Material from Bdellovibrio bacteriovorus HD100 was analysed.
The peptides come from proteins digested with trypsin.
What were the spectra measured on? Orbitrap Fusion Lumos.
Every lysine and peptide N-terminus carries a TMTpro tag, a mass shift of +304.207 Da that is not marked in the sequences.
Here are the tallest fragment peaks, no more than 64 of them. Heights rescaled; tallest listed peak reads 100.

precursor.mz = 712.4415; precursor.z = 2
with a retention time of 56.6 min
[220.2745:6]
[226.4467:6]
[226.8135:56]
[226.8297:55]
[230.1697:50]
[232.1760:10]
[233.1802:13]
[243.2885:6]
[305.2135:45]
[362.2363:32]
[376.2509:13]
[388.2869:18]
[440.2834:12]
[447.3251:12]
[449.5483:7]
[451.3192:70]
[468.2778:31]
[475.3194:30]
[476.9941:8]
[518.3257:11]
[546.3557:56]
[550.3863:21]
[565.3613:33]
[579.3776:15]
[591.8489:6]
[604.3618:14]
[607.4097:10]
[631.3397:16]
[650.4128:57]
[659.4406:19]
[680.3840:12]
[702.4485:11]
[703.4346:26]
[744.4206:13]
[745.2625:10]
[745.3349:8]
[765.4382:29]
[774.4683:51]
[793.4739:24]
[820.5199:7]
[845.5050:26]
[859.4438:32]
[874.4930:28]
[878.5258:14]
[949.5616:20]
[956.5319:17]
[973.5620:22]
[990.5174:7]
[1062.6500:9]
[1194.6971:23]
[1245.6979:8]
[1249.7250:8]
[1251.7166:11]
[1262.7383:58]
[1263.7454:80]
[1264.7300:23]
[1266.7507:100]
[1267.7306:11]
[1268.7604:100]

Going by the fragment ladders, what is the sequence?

With m/z 712.4415 and charge 2+, the precursor has a neutral mass of 1422.868 Da.

y series, read from the C-terminus, beginning at water plus a proton (19.018):
y1 451.3192: +432.3014 = K(+304.21)
y2 579.3776: +128.0584 = Q
y3 650.4128: +71.0352 = A
y4 765.4382: +115.0254 = D
y5 878.5258: +113.0876 = L/I
y6 949.5616: +71.0358 = A
y7 1062.6500: +113.0884 = L/I
Mass difference, last y ion to MH+: 361.23 = G with the terminal +304.21

Start at 1.007 (a proton) and follow the b series from the N-terminus:
b1 362.2363: +361.2290 = G with the terminal +304.21
b2 475.3194: +113.0831 = L/I
b3 546.3557: +71.0363 = A
b4 659.4406: +113.0849 = L/I
b5 774.4683: +115.0277 = D
b6 845.5050: +71.0367 = A
b7 973.5620: +128.0570 = Q
From the last b ion to the whole peptide (MH+, less water): 432.30 = K(+304.21)

GIALDAQK, calculated mass 1422.869 Da, is the peptide that was matched. The ladders do not distinguish L from I.

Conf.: 99%
Interpreted peaks: 451.3192 y1, 650.4128 y3, 546.3557 b3, 774.4683 b5, 305.2135 intact tag, 362.2363 b1, 475.3194 b2, 765.4382 y4, 703.4346 precursor-H2O(2+), 845.5050 b6, 973.5620 b7, 949.5616 y6, 659.4406 b4, 956.5319 b7-NH3, 579.3776 y2, 878.5258 y5, 447.3251 a2, 1062.6500 y7
Apparently also in the isolation window: AIDVNGVK/2 at m/z 712.44, with 550.3863 y2, 604.3618 b3, 607.4097 y3, 820.5199 y5, 874.4930 b6